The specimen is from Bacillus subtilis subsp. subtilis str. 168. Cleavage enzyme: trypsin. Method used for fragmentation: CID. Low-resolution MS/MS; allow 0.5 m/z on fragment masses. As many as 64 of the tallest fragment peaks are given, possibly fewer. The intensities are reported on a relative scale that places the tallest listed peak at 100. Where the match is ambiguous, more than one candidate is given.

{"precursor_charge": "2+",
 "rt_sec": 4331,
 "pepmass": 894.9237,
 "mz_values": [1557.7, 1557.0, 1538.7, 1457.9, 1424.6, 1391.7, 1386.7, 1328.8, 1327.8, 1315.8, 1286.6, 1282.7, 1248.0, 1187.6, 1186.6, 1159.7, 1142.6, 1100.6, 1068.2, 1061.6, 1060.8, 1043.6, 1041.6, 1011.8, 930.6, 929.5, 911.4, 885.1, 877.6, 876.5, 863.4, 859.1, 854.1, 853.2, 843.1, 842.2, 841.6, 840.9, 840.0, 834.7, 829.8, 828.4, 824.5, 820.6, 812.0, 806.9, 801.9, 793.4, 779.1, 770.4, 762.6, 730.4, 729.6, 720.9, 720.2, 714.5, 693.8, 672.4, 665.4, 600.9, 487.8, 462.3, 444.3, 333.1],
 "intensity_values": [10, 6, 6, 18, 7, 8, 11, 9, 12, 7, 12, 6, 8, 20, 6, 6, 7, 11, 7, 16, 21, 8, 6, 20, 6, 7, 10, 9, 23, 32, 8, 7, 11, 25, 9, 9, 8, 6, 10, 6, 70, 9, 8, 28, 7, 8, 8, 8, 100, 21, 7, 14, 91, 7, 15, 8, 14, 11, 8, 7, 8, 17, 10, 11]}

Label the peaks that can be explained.
- 1060.8: y10
- 1159.7: y11
- 1327.8: y13
- 462.3: b4
- 729.6: b7
- 1186.6: b11
- 1315.8: b12
- 1386.7: b13
- 1557.0: b15
- 714.5: y7-17
- 929.5: y9-17
- 1043.6: y10-17
- 1142.6: y11-17
- 444.3: b4-18
- 1041.6: b10-17
- 1538.7: b15-18
- 1457.9: b14 or y14-17
- 730.4: b7 isotope
- 1328.8: y13 isotope

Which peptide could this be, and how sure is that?
ADQM(+15.99)PAVNTNQEAAVTI
Posterior probability: 99%

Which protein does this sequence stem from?
Carbamoyl phosphate synthase pyrimidine-specific large chain (pyrAB, P25994), residues 1055 to 1071.

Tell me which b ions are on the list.
b4, b7, b11, b12, b13 and b15.